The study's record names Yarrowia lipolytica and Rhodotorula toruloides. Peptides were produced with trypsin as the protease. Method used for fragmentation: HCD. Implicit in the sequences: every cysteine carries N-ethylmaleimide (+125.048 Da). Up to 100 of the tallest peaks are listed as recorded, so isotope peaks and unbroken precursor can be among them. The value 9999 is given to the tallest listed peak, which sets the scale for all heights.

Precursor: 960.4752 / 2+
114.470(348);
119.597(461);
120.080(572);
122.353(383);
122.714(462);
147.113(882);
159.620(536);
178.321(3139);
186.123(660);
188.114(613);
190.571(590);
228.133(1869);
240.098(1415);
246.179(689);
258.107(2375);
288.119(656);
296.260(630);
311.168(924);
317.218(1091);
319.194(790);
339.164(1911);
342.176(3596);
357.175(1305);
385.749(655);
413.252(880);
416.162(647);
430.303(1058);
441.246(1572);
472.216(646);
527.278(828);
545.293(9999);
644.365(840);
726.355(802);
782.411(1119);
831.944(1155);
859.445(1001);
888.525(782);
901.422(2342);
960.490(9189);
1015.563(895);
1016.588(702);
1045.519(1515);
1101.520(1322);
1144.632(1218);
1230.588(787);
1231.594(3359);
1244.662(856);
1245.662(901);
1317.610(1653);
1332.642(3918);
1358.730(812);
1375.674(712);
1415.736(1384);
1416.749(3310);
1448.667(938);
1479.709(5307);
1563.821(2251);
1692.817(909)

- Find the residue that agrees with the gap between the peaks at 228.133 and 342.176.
  That is a gap of 114.043, so it matches asparagine (N) (residue mass 114.043).

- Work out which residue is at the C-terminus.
  Lysine, written K.

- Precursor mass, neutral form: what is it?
  Mass (neutral) 1918.936 Da, computed as (m/z − 1.00728) × 2.

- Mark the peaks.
  120.080 -> imm(F), 147.113 -> y1+, 228.133 -> b2+, 288.119 -> int(TGE), 319.194 -> y3+, 342.176 -> b3+, 413.252 -> a4+, 441.246 -> b4+, 527.278 -> y5-H2O+, 545.293 -> y5+, 644.365 -> y6+, 859.445 -> y8+, 1045.519 -> y9+, 1231.594 -> y11+, 1332.642 -> y12+, 1375.674 -> b12+, 1479.709 -> y13+, 1692.817 -> y15+

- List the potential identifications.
  VQNVFTGEWNTVPETAK
Chance of being right: 0.99